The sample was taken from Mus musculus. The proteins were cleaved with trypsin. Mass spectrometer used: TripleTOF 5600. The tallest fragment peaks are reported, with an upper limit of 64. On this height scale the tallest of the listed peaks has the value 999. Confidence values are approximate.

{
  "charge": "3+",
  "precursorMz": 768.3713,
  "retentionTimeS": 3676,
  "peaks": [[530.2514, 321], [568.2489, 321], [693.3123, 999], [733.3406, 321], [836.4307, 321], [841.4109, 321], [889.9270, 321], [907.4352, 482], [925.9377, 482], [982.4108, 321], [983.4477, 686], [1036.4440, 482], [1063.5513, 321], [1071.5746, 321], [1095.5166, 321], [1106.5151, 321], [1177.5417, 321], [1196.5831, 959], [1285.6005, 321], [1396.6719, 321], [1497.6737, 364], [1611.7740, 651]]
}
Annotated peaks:
y4: 530.25
y5: 693.31
y7: 907.44
y15++: 925.94
y16++: 983.45
b9: 1095.52
b10: 1196.58
b12: 1396.67
Leading candidate: [-17.0265]-QLLDDEERITAETLYMSHR (90%)
Mods: cyclisation to pyroglutamate on the N-terminus | Theoretical neutral mass: 2302.0900 Da | Mass error: +0.9 ppm | Intensity explained: 48% | Bond coverage: 7 of 18 | Neutral mass: 2302.092 Da | Residues the ladder does not order: Q1-L3, D5-I9, A11-E12, T13-L14, M16-R19